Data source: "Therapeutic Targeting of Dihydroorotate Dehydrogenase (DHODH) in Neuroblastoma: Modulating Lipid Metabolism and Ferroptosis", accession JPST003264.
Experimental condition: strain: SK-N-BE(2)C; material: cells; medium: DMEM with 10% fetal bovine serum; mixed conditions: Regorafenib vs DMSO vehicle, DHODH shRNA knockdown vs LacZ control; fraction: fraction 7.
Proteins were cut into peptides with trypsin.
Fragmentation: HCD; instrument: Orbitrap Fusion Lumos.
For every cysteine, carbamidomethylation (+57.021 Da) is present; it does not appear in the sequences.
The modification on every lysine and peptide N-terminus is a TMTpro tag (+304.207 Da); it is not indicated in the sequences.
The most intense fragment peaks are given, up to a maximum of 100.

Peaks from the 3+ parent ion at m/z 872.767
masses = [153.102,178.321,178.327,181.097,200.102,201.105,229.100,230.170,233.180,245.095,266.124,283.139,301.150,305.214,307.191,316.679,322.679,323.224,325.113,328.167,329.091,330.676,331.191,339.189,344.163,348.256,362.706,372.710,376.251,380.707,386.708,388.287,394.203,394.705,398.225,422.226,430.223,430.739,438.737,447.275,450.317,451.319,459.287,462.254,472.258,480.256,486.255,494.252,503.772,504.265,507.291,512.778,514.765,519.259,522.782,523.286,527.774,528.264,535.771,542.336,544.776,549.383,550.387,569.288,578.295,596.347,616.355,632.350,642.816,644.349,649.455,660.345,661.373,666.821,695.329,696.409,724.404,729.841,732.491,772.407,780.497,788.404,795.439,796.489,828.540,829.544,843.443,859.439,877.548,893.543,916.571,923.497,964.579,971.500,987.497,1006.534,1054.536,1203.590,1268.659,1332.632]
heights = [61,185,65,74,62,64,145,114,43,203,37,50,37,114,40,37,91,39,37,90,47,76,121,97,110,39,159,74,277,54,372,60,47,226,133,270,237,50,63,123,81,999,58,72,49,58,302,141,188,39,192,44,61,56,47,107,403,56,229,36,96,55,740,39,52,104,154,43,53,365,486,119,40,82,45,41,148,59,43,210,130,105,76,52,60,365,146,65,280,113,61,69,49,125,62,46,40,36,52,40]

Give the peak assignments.
451.32 [y_1] | 550.39 [y_2] | 649.46 [y_3] | 527.77 [b_7-H2O++] | 386.71 [b_4++] | 644.35 [b_3] | 829.54 [y_5-CH4SO] | 486.26 [b_6++] | 376.25 [b_1] | 422.23 [b_5++] | 772.41 [b_4] | 245.10 [int PM[+15.9949]] | 507.29 [b_2] | 616.36 [a_3] | 843.44 [b_5] | 971.50 [b_6] | 447.28 [y_5++] | 305.21 [intact tag] | 893.54 [y_5] | 344.16 [int PM[+15.9949]V] | 322.68 [b_3++] | 666.82 [b_9++] | 200.10 [int QA] | 916.57 [y_6-CH4SO] | 528.26 [b_7-NH3++] | 796.49 [y_4] | 283.14 [int AQT-H2O] | 695.33 [b_10++] | 732.49 [y_4-CH4SO] | 1332.63 [b_9] | 1054.54 [b_7-H2O] | 348.26 [a_1] | 266.12 [int HQ] | 301.15 [int AQT] | 1203.59 [b_8]

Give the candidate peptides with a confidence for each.
AMHQAQTMEGCSSPM[+15.9949]VVK
Estimated probability: 0.95
Lower-ranked matches: none

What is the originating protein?
CUGBP Elav-like family member 1 (CELF1, Q92879), residues 167 to 184.

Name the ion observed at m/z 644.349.
At m/z 644.349: b_3, corresponding to the first 3 residues (AMH), charge 1+.

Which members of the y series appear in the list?
y1, y2, y3, y4 and y5.